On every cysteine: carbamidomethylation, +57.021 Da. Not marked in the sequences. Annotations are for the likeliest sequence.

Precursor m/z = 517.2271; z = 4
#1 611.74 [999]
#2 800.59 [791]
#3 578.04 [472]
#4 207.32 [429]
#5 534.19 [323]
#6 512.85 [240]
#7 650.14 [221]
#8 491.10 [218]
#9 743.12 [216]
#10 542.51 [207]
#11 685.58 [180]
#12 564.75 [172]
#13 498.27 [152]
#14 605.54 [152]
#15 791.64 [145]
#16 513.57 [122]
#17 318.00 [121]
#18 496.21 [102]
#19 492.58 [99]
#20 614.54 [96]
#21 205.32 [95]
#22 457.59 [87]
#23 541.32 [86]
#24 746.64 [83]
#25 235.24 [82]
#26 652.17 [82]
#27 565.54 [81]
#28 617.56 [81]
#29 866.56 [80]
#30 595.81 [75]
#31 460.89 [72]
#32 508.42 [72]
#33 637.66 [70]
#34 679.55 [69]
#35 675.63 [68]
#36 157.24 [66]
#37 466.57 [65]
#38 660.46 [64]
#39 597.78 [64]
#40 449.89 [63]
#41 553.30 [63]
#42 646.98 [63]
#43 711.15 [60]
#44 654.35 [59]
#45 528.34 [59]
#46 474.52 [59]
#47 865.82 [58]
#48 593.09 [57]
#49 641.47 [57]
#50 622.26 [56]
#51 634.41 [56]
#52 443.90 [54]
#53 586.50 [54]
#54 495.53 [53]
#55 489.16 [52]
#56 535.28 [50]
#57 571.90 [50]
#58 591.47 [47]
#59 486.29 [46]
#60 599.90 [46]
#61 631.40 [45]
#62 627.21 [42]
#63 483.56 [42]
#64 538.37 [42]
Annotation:
207.32 a2
235.24 b2
318.00 y5(2+) or b3-18
457.59 y12(3+)
492.58 b9(2+)
512.85 parent-18(4+)
534.19 y14(3+)
542.51 y9(2+)
564.75 b10-18(2+)
578.04 y15(3+)
611.74 y16(3+)
634.41 y5
650.14 y11(2+) or b12-18(2+)
685.58 y12(2+)
743.12 y13(2+)
800.59 y14(2+)
Proposed peptide: SFTMDDASKYNGDTDRSR
Certainty: 99%
Elemental formula: C83H128N26O34S
Mass error: -0.7 ppm
Cleavages seen: 7 of 17
Protein: LIM domain only protein 7 isoform X1 (LMO7, A0A6J0SS07)
Location: 941-958
Species: Pogona vitticeps
Neutral mass: 2064.879 Da

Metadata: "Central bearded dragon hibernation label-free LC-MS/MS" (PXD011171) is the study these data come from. In terms of species, the sample is from Pogona vitticeps. The protease used was trypsin. Run on Orbitrap Fusion Lumos. Fragment m/z values are accurate only to about 0.5.